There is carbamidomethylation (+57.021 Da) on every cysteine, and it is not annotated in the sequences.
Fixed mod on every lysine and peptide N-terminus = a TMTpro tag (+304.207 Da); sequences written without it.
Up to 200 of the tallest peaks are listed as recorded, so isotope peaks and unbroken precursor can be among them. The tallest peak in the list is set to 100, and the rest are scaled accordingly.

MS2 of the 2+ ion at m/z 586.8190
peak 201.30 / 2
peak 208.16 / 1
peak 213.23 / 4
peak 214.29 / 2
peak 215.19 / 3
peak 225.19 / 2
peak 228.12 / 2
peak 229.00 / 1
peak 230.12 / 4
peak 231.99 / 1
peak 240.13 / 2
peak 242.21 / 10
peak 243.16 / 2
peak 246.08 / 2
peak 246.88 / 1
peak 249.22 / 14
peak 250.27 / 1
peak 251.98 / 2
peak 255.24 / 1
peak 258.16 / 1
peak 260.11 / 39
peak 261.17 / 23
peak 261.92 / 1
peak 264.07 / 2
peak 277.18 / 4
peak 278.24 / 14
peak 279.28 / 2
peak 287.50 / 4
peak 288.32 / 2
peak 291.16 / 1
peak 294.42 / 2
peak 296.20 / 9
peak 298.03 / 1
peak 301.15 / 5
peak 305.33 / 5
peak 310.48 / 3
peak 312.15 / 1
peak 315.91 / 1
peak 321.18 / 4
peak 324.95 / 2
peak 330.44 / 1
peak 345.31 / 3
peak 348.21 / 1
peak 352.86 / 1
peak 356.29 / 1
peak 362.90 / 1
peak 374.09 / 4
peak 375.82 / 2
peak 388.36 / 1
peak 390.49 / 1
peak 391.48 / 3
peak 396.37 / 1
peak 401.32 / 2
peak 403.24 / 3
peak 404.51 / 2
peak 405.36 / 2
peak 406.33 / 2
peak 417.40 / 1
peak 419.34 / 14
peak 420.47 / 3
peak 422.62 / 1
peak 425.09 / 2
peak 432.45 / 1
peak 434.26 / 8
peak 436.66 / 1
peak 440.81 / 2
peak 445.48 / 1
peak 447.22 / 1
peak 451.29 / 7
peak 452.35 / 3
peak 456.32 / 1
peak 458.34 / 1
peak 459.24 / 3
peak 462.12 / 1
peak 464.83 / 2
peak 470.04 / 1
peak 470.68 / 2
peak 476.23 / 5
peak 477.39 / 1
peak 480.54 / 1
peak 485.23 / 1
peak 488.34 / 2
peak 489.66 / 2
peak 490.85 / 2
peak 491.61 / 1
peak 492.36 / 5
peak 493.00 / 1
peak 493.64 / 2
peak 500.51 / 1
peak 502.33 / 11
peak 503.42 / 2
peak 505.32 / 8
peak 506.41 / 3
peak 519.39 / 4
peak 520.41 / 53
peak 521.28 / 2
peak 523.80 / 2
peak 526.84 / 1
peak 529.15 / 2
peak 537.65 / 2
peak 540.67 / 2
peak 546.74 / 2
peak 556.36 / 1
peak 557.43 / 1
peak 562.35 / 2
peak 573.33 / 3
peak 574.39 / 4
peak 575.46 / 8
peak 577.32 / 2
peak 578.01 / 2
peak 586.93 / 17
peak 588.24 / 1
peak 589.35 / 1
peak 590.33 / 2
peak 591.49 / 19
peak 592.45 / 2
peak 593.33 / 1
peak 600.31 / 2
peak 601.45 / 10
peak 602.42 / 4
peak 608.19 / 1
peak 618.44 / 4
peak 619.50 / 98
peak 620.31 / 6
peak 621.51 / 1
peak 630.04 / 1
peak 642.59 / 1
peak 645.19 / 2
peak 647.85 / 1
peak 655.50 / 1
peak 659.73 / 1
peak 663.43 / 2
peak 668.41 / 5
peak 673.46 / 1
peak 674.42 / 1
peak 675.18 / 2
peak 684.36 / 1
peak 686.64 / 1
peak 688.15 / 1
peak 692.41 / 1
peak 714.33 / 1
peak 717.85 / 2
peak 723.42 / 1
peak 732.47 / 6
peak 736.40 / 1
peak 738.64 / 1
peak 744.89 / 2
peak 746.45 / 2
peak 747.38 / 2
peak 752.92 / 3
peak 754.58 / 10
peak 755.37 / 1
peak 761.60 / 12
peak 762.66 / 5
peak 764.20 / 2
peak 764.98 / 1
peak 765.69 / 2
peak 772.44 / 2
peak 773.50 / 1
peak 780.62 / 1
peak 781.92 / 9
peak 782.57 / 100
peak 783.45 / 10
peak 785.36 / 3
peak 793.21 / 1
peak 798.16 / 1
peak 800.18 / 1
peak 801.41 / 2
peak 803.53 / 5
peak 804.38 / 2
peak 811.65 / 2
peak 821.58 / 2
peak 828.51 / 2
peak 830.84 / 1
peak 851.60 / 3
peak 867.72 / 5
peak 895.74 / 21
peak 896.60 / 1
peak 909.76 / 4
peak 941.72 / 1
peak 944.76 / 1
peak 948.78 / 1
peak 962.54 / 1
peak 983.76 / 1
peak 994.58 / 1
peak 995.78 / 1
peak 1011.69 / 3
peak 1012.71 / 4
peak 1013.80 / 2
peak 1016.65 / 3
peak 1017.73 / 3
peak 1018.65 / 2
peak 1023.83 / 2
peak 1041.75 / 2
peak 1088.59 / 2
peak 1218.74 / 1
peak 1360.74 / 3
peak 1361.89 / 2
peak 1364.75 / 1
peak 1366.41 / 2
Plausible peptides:
* NSLYLQM - 98%
Modifications: only the fixed ones
Elemental formula: C46[13C]7H86N10[15N]2O15S
Calculated monoisotopic mass: 1171.6232 Da
Backbone bonds with an ion: 6 of 6
Measured neutral mass: 1171.623 Da
Order not fixed by the main ion series: none
Annotation: 260.11 y2-H2O | 278.24 y2 | 419.34 b1 | 420.47 b1 M+1 | 488.34 b2-H2O | 506.41 b2 | 591.49 a3 | 601.45 b3-H2O | 619.50 b3 | 620.31 b3 M+1 | 754.58 y6 | 782.57 b4 | 783.45 b4 M+1 | 895.74 b5 | 896.60 b5 M+1 | 1023.83 b6

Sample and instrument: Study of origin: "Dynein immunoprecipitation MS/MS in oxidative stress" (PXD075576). The sample derives from Homo sapiens. Protease for the digest: trypsin. Fragmentation by HCD; spectra measured on Orbitrap Eclipse. Expect fragment mass errors of up to 0.5 m/z.